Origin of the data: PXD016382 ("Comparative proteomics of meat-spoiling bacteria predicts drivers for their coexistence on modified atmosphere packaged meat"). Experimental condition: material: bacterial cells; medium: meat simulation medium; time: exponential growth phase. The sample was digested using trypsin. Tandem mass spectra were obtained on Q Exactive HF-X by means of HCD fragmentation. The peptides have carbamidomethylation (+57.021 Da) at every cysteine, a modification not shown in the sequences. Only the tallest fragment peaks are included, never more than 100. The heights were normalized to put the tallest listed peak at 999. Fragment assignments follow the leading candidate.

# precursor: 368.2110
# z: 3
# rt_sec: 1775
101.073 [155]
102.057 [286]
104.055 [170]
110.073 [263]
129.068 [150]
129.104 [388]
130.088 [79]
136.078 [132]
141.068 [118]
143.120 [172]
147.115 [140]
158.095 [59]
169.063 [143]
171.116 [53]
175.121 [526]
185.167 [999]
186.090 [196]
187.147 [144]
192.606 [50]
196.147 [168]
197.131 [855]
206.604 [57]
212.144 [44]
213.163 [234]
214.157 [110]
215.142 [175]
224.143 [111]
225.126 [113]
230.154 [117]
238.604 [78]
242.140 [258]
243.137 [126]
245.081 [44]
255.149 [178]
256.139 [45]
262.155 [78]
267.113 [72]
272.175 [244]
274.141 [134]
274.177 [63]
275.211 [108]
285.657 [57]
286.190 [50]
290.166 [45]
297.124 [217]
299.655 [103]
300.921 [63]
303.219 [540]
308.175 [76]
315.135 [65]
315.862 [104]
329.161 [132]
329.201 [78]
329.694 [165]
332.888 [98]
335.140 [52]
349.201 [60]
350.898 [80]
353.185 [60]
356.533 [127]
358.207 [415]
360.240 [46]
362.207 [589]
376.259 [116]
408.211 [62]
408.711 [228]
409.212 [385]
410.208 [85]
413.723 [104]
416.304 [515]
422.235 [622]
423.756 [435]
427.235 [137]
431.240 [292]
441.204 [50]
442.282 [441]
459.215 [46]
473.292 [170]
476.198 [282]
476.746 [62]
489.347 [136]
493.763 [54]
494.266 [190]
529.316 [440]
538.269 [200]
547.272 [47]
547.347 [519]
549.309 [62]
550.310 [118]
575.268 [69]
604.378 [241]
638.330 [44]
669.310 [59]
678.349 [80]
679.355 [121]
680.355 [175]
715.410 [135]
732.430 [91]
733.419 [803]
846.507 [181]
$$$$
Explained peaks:
175.121 → y1 +R
303.219 → y2 +K
416.304 → y3 +I
547.347 → y4 +M
274.177 → y4^2+
732.430 → y6 +GQ
431.240 → y7^2+ +E
158.095 → y1-NH3
286.190 → y2-NH3
329.694 → y5-NH3^2+
358.207 → y6-NH3^2+
422.235 → y7-H2O^2+
224.143 → b2-H2O
225.126 → b2-NH3
353.185 → b3-H2O
410.208 → b4-H2O
538.269 → b5-H2O
669.310 → b6-H2O
101.073 → a1
214.157 → a2
362.207 → precursor-H2O^3+
297.124 → int EGQ-H2O
315.135 → int EGQ
102.057 → Imm-E
104.055 → Imm-M
Peptide: QLEGQMIKR - confident
Monoisotopic mass: 1101.5965 Da | Matched intensity: 33% | Backbone bonds with an ion: 6 of 8 | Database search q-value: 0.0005 | Observed mass: 1101.611 Da | Order not shown by the fragments: Q1-L2, G4-Q5
Probably co-isolated: GRDM(+15.99)VSGLPR/3 at m/z 368.53, with y2 272.175, b3 329.161, y4 442.282, b4 476.198, y5 529.316, b5 575.268